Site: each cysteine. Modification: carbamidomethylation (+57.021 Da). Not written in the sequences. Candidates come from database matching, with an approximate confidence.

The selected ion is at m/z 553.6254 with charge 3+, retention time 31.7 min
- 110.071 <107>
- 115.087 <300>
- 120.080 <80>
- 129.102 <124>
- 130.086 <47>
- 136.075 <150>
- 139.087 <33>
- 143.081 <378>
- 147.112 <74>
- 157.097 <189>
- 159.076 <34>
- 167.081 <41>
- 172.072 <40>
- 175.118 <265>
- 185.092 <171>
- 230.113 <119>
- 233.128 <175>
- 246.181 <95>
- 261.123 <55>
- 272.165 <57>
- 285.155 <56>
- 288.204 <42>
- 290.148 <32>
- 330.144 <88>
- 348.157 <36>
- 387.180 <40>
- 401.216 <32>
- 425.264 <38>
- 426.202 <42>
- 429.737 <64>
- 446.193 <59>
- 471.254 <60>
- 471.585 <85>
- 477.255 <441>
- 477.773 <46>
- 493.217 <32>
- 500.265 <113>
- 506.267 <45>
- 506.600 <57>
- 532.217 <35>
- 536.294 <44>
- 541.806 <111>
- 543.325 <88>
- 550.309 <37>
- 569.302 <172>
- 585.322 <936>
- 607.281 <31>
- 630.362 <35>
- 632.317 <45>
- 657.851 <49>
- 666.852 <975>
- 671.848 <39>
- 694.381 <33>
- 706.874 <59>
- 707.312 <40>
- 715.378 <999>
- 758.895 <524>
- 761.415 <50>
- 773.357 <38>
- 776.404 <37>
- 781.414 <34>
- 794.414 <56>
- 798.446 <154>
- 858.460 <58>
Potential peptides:
#1 AASPYSQRPASPTAVR (0.99)
PTMs: none
Molecular formula: C71H115N23O23
Calculated mass: 1657.8536 Da
Precursor error: +0.5 ppm
Explained intensity: 76%
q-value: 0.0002
Measured neutral mass: 1657.854 Da
Stretches of unproven order: P9-S11, P12-V15
Matched peaks: 115.087 -> a_2, 136.075 -> Y immonium, 143.081 -> b_2, 157.097 -> internal SP-CO, 159.076 -> internal AS, 167.081 -> internal SP-H2O, 175.118 -> y_1, 185.092 -> internal SP, 230.113 -> b_3, 233.128 -> internal PY-CO, 261.123 -> internal PY, 272.165 -> y_5++, 330.144 -> internal SPY-H2O, 348.157 -> internal SPY, 477.255 -> y_13+++, 477.773 -> y_9++, 506.267 -> y_14+++, 506.600 -> y_14+++ isotope, 541.806 -> y_10++, 543.325 -> y_5, 585.322 -> y_11++, 632.317 -> internal PYSQR, 666.852 -> y_12++, 715.378 -> y_13++, 758.895 -> y_14++, 781.414 -> y_8-NH3, 794.414 -> y_15++, 798.446 -> y_8

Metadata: Species listed for the study: Mus musculus and Rattus norvegicus. The sample: material: brain plasma membrane-enriched fraction; genotype: TRPC1 knockout; treatment: affinity purification with anti-TRPC1 antibodies (1A+1B); extract: solubilised in ComplexioLyte CL-91. Peptides were generated by digestion with trypsin.